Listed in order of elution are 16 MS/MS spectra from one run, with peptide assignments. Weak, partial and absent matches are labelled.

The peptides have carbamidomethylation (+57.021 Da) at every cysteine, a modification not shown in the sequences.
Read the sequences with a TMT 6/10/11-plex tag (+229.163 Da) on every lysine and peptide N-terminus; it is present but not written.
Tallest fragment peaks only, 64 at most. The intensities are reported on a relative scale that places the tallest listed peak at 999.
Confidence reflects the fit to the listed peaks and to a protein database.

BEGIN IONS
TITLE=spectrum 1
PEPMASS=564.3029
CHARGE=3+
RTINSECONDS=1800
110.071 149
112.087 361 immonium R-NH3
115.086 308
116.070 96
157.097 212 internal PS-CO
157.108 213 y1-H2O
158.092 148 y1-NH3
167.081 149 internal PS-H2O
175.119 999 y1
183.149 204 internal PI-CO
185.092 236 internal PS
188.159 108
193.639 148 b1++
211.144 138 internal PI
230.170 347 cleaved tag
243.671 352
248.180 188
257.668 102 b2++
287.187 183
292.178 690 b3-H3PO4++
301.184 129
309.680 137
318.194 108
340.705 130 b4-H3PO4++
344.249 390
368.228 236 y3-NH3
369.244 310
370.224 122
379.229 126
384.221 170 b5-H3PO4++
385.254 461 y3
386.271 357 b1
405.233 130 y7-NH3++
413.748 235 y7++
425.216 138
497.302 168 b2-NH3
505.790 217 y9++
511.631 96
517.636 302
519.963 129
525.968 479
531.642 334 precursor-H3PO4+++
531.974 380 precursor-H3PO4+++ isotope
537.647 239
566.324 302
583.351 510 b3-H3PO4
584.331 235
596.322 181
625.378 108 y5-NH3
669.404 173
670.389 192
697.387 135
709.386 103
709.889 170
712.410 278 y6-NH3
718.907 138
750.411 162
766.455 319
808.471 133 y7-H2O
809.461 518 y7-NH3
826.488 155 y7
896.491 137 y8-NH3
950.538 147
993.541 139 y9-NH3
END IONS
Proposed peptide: RQS(+79.97)PSPSTRPIR
Match confidence: 98%

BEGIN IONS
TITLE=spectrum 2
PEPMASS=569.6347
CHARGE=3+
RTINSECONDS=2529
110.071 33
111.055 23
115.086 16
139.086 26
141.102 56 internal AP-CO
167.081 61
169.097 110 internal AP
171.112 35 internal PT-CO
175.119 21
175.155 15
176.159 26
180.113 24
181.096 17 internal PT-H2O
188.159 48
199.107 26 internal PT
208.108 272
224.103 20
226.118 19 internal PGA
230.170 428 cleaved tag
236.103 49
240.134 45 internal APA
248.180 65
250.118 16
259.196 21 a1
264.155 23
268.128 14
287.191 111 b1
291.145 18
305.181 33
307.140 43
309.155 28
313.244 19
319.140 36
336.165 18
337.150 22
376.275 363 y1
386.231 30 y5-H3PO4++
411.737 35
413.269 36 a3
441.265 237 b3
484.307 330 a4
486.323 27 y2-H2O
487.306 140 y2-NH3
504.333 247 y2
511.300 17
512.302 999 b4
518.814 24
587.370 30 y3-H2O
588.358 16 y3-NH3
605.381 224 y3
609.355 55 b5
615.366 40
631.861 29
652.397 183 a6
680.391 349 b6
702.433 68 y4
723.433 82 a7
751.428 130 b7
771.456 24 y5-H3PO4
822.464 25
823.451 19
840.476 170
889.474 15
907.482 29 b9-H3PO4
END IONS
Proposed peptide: GPGAPAASS(+79.97)PTQK
Match confidence: 95%

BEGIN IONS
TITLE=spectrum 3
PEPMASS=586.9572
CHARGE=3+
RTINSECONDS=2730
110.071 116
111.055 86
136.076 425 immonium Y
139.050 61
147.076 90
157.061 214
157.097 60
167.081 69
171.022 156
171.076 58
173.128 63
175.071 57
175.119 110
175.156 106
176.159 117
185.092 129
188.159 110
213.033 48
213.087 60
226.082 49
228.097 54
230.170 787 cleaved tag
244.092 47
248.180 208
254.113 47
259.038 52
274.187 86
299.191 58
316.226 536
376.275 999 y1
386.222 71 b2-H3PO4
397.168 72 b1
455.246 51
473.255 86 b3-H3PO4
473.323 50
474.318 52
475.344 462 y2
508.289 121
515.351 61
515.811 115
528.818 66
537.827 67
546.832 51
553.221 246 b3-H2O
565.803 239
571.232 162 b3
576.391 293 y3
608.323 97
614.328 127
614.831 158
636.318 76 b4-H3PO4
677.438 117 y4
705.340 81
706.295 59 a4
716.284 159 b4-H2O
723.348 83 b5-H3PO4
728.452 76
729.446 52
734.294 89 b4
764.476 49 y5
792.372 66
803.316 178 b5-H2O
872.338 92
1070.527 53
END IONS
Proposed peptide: S(+79.97)SSYSSSSTTVK
Match confidence: 95%

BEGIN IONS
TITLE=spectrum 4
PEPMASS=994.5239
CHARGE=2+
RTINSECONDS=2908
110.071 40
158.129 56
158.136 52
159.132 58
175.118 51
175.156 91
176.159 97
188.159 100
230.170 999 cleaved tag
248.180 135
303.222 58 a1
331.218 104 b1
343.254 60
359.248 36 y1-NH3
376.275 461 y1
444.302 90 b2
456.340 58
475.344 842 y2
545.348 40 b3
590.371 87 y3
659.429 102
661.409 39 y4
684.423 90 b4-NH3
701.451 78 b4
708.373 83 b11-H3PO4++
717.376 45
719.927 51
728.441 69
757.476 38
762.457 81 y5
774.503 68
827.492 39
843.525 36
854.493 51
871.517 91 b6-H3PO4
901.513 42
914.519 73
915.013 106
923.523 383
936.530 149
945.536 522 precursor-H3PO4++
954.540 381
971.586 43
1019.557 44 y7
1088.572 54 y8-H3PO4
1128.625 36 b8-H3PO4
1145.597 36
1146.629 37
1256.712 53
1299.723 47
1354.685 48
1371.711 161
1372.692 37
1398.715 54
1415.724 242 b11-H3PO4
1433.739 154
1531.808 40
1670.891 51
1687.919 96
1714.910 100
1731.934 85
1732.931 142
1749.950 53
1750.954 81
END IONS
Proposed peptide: TLTRTS(+79.97)QETADVK
Match confidence: 90%
Next best: TLTRT(+79.97)SQETADVK (prob. 10%)

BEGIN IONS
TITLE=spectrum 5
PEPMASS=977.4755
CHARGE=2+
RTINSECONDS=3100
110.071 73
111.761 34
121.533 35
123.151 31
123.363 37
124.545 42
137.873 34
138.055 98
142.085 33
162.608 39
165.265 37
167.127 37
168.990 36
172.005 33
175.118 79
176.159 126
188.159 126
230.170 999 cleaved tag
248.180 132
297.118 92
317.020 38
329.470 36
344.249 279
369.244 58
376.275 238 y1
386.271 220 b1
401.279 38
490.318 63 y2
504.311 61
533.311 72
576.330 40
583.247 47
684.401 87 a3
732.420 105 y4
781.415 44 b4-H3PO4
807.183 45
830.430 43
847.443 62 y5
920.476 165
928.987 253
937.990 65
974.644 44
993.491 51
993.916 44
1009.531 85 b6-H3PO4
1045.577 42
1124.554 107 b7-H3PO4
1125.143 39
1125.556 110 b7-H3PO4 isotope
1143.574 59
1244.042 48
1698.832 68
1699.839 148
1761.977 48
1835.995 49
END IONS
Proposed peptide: RYYS(+79.97)IDDNQNK
Match confidence: 99%

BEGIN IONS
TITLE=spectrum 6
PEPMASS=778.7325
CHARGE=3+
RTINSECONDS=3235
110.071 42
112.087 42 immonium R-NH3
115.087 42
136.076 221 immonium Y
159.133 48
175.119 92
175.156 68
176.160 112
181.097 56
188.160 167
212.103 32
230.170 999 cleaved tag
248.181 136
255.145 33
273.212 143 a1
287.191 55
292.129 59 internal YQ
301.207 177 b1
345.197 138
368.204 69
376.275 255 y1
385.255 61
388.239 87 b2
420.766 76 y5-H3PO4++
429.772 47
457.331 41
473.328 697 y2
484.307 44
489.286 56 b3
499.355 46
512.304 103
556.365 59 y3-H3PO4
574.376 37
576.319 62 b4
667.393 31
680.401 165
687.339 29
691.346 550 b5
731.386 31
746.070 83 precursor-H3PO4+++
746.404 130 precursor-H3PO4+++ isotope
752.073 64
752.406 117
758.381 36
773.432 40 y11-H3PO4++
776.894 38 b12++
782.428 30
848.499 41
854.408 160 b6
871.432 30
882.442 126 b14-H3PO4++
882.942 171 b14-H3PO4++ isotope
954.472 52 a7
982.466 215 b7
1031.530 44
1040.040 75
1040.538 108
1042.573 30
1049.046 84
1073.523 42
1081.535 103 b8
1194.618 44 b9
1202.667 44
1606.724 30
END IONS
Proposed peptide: ASTSDYQVISDRQT(+79.97)PK
Match confidence: 90%
Next best: ASTSDYQVIS(+79.97)DRQTPK (prob. 10%)

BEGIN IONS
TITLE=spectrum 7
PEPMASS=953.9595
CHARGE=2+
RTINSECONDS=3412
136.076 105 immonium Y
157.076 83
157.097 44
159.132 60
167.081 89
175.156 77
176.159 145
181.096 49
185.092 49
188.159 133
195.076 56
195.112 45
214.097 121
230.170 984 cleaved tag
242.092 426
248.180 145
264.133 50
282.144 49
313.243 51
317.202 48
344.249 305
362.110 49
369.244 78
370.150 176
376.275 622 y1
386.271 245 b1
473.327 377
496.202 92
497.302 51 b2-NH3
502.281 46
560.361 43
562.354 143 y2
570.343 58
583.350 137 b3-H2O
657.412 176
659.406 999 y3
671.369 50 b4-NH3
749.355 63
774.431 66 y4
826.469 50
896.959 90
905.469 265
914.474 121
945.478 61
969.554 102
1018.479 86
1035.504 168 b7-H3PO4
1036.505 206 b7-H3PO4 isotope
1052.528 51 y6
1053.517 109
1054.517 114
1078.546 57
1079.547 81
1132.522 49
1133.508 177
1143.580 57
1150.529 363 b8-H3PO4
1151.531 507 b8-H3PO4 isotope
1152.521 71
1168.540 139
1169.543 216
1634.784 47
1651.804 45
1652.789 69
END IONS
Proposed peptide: RQSSS(+79.97)YDDPWK
Match confidence: 45%
Next best: RQS(+79.97)SSYDDPWK (prob. 40%); RQSS(+79.97)SYDDPWK (prob. 15%)

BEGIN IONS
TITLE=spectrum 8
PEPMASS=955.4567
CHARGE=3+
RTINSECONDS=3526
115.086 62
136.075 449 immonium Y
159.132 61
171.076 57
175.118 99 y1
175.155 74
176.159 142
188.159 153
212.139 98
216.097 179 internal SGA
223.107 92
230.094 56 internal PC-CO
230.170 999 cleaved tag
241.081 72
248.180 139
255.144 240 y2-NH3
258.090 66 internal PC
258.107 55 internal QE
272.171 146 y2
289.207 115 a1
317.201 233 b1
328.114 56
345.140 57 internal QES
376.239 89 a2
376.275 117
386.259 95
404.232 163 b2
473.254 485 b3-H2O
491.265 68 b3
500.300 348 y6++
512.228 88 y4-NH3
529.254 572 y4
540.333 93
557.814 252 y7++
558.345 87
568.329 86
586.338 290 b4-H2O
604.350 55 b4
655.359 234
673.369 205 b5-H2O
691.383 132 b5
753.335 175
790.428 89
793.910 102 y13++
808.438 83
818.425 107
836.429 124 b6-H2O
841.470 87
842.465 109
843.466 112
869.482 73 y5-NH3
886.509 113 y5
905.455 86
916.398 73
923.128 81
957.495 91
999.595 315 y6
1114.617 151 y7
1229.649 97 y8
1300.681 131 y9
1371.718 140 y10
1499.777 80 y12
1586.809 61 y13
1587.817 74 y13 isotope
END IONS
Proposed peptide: SSSISYS(+79.97)QESGAAADDIKPCPR
Match confidence: 65%
Next best: SSSIS(+79.97)YSQESGAAADDIKPCPR (prob. 20%); SSSISY(+79.97)SQESGAAADDIKPCPR (prob. 10%)

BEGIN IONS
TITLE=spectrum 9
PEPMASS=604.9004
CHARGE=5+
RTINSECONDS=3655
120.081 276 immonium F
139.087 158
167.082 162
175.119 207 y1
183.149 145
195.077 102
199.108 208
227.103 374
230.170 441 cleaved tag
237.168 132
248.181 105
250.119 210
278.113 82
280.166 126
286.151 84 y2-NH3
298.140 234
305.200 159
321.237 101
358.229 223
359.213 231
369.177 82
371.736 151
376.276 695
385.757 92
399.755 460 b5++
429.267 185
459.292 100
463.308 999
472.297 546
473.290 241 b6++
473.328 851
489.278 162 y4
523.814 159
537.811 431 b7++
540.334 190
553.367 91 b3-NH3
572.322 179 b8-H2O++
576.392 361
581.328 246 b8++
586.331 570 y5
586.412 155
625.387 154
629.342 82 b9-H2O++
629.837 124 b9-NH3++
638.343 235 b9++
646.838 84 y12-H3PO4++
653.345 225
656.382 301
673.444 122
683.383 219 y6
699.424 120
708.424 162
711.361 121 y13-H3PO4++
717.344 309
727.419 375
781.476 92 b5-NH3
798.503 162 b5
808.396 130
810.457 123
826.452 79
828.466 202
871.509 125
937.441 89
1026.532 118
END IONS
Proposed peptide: RALVEFESNPEETREPGS(+79.97)PPSVQR
Match confidence: 80%
Next best: RALVEFESNPEET(+79.97)REPGSPPSVQR (prob. 5%)

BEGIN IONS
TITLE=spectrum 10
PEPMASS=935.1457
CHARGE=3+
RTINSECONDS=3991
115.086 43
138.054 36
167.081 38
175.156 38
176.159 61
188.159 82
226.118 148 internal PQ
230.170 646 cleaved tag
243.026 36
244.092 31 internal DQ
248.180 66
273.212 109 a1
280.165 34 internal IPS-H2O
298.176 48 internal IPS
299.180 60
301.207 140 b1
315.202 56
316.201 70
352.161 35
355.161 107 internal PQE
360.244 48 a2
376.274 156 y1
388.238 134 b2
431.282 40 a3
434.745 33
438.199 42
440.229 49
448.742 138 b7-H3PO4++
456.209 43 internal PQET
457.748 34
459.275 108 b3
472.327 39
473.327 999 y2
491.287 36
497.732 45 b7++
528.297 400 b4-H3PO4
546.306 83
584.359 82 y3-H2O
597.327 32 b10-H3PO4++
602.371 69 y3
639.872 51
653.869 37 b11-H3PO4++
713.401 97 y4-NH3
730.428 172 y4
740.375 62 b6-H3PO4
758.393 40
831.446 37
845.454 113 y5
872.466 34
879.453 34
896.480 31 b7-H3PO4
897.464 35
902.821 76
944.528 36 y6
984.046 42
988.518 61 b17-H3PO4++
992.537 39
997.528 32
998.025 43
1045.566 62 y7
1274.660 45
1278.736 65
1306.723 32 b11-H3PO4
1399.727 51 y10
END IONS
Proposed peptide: ASAS(+79.97)PDRIPSLPQETVDQEPK
Match confidence: 90%
Next best: ASASPDRIPS(+79.97)LPQETVDQEPK (prob. 10%)

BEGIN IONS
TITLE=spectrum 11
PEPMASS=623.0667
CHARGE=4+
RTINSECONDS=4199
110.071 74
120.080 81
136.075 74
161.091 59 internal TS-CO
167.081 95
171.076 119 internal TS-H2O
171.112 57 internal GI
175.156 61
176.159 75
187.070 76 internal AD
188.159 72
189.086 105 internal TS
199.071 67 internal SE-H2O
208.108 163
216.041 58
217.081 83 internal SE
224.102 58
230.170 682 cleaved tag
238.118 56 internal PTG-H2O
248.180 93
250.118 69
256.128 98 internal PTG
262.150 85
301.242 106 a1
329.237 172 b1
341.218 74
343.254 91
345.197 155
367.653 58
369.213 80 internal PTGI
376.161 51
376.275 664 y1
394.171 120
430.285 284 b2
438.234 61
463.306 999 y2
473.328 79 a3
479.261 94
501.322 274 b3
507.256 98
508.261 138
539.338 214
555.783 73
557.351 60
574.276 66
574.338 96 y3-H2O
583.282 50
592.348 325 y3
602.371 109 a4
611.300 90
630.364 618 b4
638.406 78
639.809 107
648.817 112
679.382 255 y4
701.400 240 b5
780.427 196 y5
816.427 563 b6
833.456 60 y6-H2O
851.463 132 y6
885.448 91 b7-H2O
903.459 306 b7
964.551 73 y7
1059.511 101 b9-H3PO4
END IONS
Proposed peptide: VTAEADSSS(+79.97)PTGILATSESK
Match confidence: 80%
Next best: VTAEADSS(+79.97)SPTGILATSESK (prob. 10%); VTAEADSSSPT(+79.97)GILATSESK (prob. 10%)

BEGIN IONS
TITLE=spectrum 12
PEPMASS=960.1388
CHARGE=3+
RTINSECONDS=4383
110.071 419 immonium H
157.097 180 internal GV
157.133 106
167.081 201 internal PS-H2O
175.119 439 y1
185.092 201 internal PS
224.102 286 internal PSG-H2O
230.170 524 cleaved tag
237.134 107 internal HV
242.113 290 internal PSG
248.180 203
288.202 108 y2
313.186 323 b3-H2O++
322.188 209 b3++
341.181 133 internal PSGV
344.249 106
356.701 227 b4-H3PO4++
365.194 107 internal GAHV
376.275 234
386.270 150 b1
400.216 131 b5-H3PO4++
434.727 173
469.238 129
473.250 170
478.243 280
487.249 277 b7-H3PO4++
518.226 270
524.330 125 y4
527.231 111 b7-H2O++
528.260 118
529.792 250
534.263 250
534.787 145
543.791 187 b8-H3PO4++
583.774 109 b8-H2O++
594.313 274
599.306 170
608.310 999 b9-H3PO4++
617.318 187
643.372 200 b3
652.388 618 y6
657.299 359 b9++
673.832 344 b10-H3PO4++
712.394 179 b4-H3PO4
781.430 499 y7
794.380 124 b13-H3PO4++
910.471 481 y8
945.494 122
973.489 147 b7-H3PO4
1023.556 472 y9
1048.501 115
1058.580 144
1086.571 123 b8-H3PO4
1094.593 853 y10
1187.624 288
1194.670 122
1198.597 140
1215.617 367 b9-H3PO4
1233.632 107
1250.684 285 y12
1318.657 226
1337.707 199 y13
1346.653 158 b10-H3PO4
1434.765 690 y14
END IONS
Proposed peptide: RQES(+79.97)SSSLEMPSGVALEEGAHVLR
Match confidence: 90%
Next best: RQESS(+79.97)SSLEMPSGVALEEGAHVLR (prob. 10%)

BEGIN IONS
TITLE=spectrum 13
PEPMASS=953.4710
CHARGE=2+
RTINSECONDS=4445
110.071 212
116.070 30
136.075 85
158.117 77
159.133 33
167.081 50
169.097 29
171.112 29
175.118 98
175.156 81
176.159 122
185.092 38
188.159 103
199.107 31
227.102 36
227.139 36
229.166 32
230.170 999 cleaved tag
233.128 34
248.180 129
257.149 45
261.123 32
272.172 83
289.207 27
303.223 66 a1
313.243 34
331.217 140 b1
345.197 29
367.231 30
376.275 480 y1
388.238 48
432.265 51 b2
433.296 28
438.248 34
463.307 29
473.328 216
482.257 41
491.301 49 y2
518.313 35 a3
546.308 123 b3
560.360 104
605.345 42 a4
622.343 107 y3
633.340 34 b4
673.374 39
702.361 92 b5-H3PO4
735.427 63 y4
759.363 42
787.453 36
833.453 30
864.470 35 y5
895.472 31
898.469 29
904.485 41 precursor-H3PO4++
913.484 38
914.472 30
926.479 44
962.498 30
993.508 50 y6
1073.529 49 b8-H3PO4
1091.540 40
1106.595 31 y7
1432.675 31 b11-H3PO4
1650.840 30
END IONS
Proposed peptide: TTNSS(+79.97)LEEIMDK
Match confidence: 95%

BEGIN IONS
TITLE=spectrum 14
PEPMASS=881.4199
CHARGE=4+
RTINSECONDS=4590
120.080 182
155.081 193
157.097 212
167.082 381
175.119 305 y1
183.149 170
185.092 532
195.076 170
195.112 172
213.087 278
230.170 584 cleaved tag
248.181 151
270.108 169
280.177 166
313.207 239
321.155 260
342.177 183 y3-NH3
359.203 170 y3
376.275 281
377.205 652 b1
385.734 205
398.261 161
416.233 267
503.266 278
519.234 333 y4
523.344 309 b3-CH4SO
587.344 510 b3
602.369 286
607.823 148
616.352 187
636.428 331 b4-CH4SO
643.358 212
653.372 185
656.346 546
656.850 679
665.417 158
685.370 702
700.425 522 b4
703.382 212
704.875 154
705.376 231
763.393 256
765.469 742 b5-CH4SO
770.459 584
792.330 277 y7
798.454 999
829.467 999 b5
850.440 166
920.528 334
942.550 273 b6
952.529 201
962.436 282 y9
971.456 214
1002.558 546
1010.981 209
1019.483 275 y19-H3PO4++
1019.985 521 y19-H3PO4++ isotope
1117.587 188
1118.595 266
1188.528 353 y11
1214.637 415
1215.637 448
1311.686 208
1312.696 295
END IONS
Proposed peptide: M(+15.99)PLLELGGETTPPLSTERS(+79.97)PEAVGSECPSR
Match confidence: 65%
Next best: M(+15.99)PLLELGGETTPPLS(+79.97)TERSPEAVGSECPSR (prob. 10%); M(+15.99)PLLELGGETTPPLST(+79.97)ERSPEAVGSECPSR (prob. 5%); M(+15.99)PLLELGGETT(+79.97)PPLSTERSPEAVGSECPSR (prob. 5%)

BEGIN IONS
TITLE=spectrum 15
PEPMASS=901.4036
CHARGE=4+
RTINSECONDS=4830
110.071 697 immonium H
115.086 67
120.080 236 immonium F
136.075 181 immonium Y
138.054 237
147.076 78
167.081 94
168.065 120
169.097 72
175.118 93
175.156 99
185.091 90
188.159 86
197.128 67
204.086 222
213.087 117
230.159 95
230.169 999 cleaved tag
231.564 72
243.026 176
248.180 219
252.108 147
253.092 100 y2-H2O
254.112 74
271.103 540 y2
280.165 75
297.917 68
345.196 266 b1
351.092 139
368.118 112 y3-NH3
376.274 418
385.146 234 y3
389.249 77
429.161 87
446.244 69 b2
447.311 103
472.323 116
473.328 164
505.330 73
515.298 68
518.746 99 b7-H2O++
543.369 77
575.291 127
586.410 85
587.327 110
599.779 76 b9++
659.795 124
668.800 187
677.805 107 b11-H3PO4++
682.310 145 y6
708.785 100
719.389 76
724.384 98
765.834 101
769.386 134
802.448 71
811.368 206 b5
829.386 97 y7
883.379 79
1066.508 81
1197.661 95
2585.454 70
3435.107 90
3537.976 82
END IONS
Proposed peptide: DTYSDRSGSSS(+79.97)PDS(+79.97)EITELKFPSINHD
Match confidence: 35%
Next best: DTYSDRSGSSS(+79.97)PDSEIT(+79.97)ELKFPSINHD (prob. 20%); DTYSDRSGSS(+79.97)SPDS(+79.97)EITELKFPSINHD (prob. 10%); DTYSDRS(+79.97)GSSSPDS(+79.97)EITELKFPSINHD (prob. 5%)

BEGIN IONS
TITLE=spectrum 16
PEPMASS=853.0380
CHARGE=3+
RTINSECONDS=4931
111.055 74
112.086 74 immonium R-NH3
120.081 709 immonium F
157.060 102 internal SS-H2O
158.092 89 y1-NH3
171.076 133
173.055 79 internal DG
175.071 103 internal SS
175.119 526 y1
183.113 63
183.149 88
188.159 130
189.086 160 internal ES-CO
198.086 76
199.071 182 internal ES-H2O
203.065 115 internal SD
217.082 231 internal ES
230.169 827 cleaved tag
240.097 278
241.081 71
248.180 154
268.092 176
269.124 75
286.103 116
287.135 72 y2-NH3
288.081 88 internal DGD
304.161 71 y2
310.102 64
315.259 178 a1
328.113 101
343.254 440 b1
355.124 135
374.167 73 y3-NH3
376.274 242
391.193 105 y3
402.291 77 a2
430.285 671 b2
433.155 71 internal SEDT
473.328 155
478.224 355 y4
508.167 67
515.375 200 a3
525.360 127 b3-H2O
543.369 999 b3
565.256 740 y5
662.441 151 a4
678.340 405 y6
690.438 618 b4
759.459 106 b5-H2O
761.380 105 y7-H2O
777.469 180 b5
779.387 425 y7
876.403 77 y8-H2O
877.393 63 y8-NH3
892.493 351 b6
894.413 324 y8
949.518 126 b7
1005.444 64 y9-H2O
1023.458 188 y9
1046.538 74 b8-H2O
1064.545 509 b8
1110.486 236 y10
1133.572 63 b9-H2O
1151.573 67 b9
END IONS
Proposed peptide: LSLFSDGDSS(+79.97)ESEDTLSSSER
Match confidence: 85%
Next best: LSLFSDGDS(+79.97)SESEDTLSSSER (prob. 10%)

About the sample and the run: The sample derives from Homo sapiens. Experimental condition: strain: KKU-213; material: biliary tract cancer cells; extract: IMAC phosphopeptide enrichment. Digested with trypsin. Note that the instrument was Q Exactive.